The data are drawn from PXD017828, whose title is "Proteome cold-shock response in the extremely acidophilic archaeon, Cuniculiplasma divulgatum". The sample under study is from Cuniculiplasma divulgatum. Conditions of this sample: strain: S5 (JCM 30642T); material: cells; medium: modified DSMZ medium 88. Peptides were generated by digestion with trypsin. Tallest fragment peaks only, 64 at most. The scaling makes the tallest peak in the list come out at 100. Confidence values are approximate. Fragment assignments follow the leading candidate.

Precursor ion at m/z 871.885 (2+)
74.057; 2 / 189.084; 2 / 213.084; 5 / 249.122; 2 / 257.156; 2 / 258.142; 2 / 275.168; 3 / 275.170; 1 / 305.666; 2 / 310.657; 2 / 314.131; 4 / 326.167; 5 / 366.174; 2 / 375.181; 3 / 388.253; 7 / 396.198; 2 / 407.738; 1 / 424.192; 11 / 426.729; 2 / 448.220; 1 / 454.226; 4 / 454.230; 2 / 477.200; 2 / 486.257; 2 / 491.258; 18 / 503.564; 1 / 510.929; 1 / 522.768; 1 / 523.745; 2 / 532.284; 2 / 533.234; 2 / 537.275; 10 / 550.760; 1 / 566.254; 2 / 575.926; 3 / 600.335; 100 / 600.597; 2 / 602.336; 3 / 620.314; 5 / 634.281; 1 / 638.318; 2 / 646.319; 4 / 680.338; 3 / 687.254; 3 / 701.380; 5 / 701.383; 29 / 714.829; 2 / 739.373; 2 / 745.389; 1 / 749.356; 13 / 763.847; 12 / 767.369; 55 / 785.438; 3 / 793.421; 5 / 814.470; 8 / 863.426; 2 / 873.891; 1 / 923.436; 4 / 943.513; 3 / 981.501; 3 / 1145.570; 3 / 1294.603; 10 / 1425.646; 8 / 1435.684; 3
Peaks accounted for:
  189.084 a2
  523.745 y9^2
  763.847 y13^2
  1294.603 y11
  1425.646 y12
Likeliest peptide: DTTMTFVEGEDDARR - probable, 90%
Modified residues: none
Bond coverage: 4 of 14
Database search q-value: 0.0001
Protein: Replication factor A small subunit (CPM_0412, A0A1N5T2G0)
Species: Cuniculiplasma divulgatum
Order not shown by the fragments: D1-T2, T5-F6, V7-R15